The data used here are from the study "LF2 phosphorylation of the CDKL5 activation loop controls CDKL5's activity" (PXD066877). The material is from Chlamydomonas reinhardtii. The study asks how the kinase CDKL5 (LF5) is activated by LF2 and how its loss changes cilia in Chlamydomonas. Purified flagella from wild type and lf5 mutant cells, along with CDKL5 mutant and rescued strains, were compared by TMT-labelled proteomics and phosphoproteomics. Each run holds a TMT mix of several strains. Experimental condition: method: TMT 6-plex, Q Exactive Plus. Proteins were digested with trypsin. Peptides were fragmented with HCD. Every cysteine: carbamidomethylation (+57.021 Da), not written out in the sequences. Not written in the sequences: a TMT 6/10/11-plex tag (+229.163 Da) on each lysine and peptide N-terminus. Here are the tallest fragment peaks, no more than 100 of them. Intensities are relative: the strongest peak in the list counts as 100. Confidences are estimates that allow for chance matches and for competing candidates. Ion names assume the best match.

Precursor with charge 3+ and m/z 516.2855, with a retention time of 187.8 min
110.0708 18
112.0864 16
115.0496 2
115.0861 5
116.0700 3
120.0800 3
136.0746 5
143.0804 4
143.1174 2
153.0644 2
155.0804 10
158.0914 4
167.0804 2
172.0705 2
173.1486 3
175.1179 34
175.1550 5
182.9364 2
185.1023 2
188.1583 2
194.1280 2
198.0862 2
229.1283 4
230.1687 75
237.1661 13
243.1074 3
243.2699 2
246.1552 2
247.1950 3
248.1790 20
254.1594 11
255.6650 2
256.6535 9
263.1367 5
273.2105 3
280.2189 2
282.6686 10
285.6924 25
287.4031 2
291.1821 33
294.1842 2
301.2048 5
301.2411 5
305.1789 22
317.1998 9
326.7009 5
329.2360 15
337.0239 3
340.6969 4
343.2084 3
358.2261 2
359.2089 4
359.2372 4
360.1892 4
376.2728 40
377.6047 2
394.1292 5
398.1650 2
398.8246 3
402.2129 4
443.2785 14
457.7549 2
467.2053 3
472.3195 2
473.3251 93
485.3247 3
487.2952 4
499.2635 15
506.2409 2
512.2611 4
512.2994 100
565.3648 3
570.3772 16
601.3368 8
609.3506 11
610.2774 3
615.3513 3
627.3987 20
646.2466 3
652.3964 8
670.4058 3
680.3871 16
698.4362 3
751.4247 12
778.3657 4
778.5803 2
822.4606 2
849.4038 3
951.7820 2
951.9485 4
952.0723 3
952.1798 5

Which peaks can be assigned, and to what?
115.09: int(AA-CO), 143.08: int(AA), 155.08: int(GP), 230.17: tag ion, 237.17: y2++, 285.69: y3++, 301.24: a1+, 329.24: b1+, 376.27: y1+, 443.28: b2+, 473.33: y2+, 512.30: b3-H3PO4+, 570.38: y3+, 609.35: b4-H3PO4+, 610.28: b3+, 627.40: y4+, 680.39: b5-H3PO4+, 698.44: y5+, 751.42: b6-H3PO4+, 778.37: b5+, 822.46: b7-H3PO4+, 849.40: b6+

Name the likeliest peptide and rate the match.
{"VNS[+79.9663]PAAAGPPK": 0.99}

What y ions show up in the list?
y1, y2, y3, y4 and y5.

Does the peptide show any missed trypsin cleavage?
None were missed.

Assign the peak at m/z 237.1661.
The peak at m/z 237.1661 is the ion y2++, which here means the last 2 residues (PK), charge 2+.